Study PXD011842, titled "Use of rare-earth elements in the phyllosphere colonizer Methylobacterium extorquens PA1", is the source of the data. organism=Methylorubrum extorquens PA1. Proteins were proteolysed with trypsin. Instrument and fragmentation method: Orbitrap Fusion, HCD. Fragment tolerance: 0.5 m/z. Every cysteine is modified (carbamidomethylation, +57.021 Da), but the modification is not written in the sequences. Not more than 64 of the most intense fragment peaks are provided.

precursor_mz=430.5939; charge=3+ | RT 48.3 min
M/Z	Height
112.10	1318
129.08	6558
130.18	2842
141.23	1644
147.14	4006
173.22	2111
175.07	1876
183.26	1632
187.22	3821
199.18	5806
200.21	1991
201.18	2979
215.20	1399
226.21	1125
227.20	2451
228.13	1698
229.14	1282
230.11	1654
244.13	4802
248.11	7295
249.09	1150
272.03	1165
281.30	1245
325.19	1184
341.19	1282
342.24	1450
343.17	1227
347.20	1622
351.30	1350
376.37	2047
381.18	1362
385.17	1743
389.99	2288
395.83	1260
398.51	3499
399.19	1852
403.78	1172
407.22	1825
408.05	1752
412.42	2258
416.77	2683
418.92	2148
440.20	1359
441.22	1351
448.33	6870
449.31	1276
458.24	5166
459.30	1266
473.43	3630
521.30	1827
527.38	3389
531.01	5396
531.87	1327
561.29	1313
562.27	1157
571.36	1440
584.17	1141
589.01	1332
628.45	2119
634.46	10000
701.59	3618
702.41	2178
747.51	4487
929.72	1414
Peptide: KTLDLGTLTVTK, 99%
Chemical formula: C57H104N14O19 | Precursor mass error: -0.3 ppm | Cleavages seen: 9 of 11 | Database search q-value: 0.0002 | Residues the ladder does not order: K1-T2, L3-D4
Marked peaks: 129.08 -> y1-H2O, 147.14 -> y1, 248.11 -> y2, 281.30 -> y5++, 347.20 -> y3, 416.77 -> y8++, 448.33 -> y4, 449.31 -> y4 13C, 458.24 -> b4, 459.30 -> b4 13C, 531.01 -> y10++, 561.29 -> y5, 571.36 -> b5, 628.45 -> b6